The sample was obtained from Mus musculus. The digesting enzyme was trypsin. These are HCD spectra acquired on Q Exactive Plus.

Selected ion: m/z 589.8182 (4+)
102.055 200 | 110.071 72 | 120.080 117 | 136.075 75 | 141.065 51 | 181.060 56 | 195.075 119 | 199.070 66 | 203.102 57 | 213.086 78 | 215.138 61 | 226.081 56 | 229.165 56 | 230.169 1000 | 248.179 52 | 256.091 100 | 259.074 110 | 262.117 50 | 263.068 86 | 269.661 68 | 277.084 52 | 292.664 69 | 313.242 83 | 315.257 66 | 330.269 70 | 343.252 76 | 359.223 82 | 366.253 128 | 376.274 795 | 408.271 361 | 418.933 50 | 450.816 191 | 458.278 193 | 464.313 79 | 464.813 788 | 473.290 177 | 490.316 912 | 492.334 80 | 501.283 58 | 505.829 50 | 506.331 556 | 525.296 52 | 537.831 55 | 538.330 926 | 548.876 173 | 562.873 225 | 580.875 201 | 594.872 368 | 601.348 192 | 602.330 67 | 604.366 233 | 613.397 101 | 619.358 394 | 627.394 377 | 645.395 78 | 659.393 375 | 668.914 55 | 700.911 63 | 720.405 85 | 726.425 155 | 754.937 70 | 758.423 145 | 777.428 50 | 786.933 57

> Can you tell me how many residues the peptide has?
It has 14 residues.

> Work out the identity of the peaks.
mz,ion
376.274,y1 +K(+229.16)
490.316,y2 +N
619.358,y3 +E
720.405,y4 +T
777.428,y5 +G
343.252,b1 +(+229.16)-I
458.278,b2 +D
408.271,b3²⁺ +K(+229.16)
464.813,b4²⁺ +L
538.330,b5²⁺ +M(+15.99)
594.872,b6²⁺ +I
659.393,b7²⁺ +E
473.290,y2-NH3
601.348,y3-H2O
602.330,y3-NH3
315.257,a1
259.074,int. EM(+15.99)-H2O
263.068,int. M(+15.99)D
277.084,int. EM(+15.99)
102.055,immonium E
230.169,whole tag

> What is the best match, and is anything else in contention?
#1 (+229.16)-IDK(+229.16)LM(+15.99)IEM(+15.99)DGTENK(+229.16) - 99%

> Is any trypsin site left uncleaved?
1 in total, after K3.

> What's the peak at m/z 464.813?
m/z 464.813 is assigned as b4²⁺, that is, the first 4 residues (IDKL), charge 2+.

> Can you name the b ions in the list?
b1, b2, b3, b4, b5, b6 and b7.

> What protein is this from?
Alpha-enolase (Eno1, P17182), residues 90 to 103 (shared; other genes: 1).